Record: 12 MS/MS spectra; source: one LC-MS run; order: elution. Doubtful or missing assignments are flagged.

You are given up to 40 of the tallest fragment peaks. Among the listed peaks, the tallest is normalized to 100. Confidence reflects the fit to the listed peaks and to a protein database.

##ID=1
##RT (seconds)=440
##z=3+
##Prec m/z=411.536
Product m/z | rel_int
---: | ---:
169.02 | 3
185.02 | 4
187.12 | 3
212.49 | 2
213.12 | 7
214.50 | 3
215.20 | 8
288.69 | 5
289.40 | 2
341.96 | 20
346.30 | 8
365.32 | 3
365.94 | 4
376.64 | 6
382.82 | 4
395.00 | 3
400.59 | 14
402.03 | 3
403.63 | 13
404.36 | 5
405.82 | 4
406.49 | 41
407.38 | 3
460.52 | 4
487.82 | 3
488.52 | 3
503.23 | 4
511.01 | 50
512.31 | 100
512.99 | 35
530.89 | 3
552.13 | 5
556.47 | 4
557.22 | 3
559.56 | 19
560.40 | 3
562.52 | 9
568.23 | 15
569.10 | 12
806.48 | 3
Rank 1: not identified
Observed mass: 1231.586 Da

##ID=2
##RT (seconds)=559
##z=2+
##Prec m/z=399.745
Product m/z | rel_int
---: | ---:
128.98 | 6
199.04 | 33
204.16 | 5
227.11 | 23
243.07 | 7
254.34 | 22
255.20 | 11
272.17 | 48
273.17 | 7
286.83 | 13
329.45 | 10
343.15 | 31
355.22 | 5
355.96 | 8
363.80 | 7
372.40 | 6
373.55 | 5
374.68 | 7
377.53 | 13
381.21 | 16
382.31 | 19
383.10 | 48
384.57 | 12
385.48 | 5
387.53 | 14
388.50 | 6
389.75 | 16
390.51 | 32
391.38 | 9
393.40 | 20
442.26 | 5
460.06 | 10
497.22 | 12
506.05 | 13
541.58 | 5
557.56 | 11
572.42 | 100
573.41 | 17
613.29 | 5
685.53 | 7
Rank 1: unassigned
Observed mass: 797.475 Da

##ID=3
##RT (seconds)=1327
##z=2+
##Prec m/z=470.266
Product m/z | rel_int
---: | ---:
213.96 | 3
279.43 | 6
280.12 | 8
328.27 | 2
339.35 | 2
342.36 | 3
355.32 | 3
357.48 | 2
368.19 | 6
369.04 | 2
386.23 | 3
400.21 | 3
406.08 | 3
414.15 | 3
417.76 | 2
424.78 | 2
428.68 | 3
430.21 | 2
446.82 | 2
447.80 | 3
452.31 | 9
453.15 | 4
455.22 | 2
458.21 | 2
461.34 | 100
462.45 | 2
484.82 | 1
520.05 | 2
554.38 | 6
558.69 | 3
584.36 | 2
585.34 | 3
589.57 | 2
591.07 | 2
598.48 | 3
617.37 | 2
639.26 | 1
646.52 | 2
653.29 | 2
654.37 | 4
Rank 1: none found
Observed mass: 938.517 Da

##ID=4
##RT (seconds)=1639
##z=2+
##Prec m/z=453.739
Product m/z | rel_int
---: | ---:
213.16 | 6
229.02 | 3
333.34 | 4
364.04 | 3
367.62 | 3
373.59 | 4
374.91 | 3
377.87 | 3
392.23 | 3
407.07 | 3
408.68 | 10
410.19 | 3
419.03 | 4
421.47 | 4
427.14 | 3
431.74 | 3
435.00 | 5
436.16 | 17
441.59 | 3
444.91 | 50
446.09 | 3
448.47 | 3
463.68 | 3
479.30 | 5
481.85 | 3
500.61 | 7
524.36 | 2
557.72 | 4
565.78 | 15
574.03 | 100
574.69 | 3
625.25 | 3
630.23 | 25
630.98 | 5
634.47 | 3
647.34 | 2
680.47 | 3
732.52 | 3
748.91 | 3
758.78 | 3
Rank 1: no confident match
Observed mass: 905.463 Da

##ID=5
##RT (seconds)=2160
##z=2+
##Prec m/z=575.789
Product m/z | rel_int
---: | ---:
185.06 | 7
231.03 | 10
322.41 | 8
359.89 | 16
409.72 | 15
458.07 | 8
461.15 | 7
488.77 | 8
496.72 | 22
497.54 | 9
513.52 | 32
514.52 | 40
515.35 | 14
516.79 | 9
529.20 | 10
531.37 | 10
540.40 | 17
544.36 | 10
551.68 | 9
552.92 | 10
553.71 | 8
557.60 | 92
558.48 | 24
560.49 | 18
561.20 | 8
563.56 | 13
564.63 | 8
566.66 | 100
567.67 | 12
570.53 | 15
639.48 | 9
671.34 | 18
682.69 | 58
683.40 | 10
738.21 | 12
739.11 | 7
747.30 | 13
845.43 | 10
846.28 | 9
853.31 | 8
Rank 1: GTFC(pam)TGPQIR
Confidence: 90%
Theoretical neutral mass: 1149.5601 Da
Bond coverage: 3 of 9
Observed mass: 1149.563 Da
Explained peaks: 513.52 [y4] | 570.53 [y5] | 671.34 [y6] | 845.43 [y7 or b8-H2O] | 566.66 [precursor-H2O^2]

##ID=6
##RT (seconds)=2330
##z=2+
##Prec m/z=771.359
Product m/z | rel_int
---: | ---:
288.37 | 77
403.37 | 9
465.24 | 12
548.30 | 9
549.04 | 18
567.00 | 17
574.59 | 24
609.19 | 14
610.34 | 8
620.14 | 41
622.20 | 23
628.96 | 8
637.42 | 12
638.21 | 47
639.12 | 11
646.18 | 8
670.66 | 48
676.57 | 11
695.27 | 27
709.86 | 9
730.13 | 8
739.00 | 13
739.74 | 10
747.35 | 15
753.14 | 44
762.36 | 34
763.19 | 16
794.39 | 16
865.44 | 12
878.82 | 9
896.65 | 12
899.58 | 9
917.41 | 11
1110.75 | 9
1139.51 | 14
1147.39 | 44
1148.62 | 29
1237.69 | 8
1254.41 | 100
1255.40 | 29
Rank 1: SDNDTIKSYDDLR
Confidence: 75%
Observed mass: 1540.703 Da
Explained peaks: 288.37 [y2] | 403.37 [y3] | 896.65 [y7] | 1110.75 [y9] | 670.66 [y11^2] | 646.18 [b6] | 1139.51 [b10] | 1254.41 [b11] | 1237.69 [b11-NH3] | 762.36 [precursor-H2O^2] | 1255.40 [b11 isotope]

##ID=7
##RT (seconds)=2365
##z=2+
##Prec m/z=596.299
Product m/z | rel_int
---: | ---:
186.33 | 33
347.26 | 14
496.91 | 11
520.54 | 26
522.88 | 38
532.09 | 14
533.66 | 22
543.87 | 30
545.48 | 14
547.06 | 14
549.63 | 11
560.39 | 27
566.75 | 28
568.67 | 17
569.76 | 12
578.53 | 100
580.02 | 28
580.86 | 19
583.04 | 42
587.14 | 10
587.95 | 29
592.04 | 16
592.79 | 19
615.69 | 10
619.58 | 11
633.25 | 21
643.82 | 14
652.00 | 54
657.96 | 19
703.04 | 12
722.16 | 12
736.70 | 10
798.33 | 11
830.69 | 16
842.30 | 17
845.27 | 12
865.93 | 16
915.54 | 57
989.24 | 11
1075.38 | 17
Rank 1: FENEEPVSLK
Confidence: 45%
Observed mass: 1190.583 Da
Explained peaks: 347.26 [y3] | 915.54 [y8] | 522.88 [y9^2] | 845.27 [b7]

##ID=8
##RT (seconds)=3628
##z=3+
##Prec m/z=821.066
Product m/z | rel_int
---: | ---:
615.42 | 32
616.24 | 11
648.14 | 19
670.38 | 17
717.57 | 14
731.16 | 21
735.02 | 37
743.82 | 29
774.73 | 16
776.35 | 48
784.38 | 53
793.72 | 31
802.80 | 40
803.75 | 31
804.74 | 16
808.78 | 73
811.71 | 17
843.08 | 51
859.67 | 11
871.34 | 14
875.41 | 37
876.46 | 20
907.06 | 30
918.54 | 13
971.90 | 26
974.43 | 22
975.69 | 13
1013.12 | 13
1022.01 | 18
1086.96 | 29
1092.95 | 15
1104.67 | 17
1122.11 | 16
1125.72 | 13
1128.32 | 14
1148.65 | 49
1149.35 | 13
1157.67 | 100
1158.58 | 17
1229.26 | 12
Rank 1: no peptide assigned
Observed mass: 2460.176 Da

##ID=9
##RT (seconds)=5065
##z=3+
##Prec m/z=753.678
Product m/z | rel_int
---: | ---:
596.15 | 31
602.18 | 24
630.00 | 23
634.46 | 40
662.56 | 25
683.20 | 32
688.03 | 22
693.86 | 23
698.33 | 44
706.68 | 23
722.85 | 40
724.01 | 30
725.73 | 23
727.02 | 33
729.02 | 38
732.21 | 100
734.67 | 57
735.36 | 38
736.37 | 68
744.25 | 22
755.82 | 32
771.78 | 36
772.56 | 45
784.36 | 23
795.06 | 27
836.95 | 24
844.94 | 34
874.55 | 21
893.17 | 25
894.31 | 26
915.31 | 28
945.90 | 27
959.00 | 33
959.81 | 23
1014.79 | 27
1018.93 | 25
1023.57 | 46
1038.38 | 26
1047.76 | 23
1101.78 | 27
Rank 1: no peptide assigned
Observed mass: 2258.012 Da

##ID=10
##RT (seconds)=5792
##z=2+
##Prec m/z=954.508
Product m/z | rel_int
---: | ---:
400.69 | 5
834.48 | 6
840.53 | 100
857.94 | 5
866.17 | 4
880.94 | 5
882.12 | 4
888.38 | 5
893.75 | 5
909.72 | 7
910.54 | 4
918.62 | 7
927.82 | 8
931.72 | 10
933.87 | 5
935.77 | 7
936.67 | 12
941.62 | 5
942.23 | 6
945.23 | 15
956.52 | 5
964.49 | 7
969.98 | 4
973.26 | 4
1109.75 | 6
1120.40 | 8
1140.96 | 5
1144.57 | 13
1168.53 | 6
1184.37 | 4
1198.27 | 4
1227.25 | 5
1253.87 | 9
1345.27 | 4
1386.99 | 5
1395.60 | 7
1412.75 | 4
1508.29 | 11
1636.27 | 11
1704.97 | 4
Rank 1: DIPPVTDTQSLDIIQPR
Confidence: 40%
Observed mass: 1907.001 Da
Explained peaks: 941.62 [y8] | 840.53 [y15^2] | 1395.60 [b13] | 945.23 [precursor-H2O^2]

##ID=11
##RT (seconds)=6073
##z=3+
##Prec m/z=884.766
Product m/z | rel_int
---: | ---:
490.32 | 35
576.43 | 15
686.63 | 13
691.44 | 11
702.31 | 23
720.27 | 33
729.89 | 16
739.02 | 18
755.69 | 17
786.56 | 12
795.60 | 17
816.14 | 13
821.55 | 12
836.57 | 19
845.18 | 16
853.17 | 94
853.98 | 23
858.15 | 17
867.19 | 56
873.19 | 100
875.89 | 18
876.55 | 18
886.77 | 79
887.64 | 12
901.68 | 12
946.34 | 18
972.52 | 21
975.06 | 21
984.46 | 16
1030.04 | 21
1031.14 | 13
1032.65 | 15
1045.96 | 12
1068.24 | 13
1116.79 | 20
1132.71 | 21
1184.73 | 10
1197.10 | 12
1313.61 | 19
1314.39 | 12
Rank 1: QMEEADFIVLNKVDTLDDGDKEK
Confidence: 99%
Theoretical neutral mass: 2651.2636 Da
Bond coverage: 12 of 22
Observed mass: 2651.276 Da
Explained peaks: 576.43 [y5] | 691.44 [y6] | 739.02 [y13^2] | 795.60 [y14^2] | 845.18 [y15^2] | 901.68 [y16^2] | 975.06 [y17^2] | 1032.65 [y18^2] | 1068.24 [y19^2] | 1132.71 [y20^2] | 755.69 [y20^3] | 1197.10 [y21^2] | 867.19 [b15^2] | 786.56 [y14-H2O^2] | 946.34 [b8-H2O] | 972.52 [b17-H2O^2] | 1030.04 [b18-H2O^2]

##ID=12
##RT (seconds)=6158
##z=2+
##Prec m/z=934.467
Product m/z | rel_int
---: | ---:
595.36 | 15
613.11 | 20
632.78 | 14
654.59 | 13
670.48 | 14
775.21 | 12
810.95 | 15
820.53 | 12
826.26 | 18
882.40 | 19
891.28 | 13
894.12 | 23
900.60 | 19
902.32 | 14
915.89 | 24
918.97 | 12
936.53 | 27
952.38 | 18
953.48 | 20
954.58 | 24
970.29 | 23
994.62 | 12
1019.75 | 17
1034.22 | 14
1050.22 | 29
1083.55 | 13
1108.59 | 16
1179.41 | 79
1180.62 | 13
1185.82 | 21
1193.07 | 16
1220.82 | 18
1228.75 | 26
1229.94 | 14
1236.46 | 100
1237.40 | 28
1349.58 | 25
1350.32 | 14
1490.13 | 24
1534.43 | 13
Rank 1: no peptide assigned
Observed mass: 1866.919 Da

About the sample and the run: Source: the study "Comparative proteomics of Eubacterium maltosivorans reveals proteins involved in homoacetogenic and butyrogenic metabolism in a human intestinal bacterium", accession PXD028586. Derived from Eubacterium maltosivorans. The sample: material: cells; time: late exponential phase. Proteins were subjected to digestion with trypsin. MS/MS on LTQ Orbitrap, fragmentation by CID. Fragment masses are of low resolution, good to about 0.5 m/z.